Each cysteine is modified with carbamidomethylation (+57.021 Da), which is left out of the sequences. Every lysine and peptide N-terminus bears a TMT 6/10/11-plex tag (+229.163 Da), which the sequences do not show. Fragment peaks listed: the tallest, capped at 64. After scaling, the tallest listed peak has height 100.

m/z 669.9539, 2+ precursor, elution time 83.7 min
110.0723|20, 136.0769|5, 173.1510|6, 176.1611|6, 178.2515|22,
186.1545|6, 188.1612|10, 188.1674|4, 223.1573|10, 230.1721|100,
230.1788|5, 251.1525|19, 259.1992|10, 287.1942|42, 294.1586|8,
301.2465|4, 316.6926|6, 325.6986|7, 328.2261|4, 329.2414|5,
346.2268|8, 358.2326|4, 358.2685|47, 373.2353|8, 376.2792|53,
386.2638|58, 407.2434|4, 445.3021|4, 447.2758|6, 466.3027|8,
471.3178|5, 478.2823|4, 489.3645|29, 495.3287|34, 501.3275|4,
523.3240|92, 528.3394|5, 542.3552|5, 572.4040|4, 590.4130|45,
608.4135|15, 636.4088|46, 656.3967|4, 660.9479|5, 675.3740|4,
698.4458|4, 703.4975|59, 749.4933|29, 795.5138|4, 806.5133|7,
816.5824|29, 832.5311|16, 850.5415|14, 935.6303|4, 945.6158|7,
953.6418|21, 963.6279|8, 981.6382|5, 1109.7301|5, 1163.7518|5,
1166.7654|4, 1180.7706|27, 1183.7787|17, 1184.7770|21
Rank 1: GVHLLTLK (confidence 99%)
Modified residues: only the fixed ones
Molecular formula: C57[13C]8H113N13[15N]2O14
Calculated monoisotopic mass: 1337.8801 Da
Precursor mass error: +9.8 ppm
Protein's organism: Desulfitobacterium hafniense
Measured neutral mass: 1337.893 Da
Stretches of unproven order: none
Annotated peaks: whole tag at 230.1721, b3+ at 523.3240, y4+ at 703.4975, b2+ at 386.2638, y1+ at 376.2792, a2+ at 358.2685, b4+ at 636.4088, y3+ at 590.4130, b1+ at 287.1942, a3+ at 495.3287, y2+ at 489.3645, b5+ at 749.4933, y5+ at 816.5824, y6+ at 953.6418, immonium H at 110.0723, HL internal at 251.1525, b6-H2O+ at 832.5311, a4+ at 608.4135, b6+ at 850.5415, HL-CO internal at 223.1573, a1+ at 259.1992, b7+ at 963.6279, b7-H2O+ at 945.6158, p-H2O++ at 660.9479, y3-H2O+ at 572.4040, y6-H2O+ at 935.6303, LLT internal at 328.2261

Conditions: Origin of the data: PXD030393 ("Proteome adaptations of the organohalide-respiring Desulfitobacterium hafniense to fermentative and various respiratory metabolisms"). Sample from Desulfitobacterium hafniense DCB-2. Recorded for this sample: strain: DCB-2; material: cells; extract: OFF-Gel peptide fraction; fraction: 12. The enzyme used for digestion was trypsin. MS/MS on Orbitrap Fusion Lumos, fragmentation by HCD.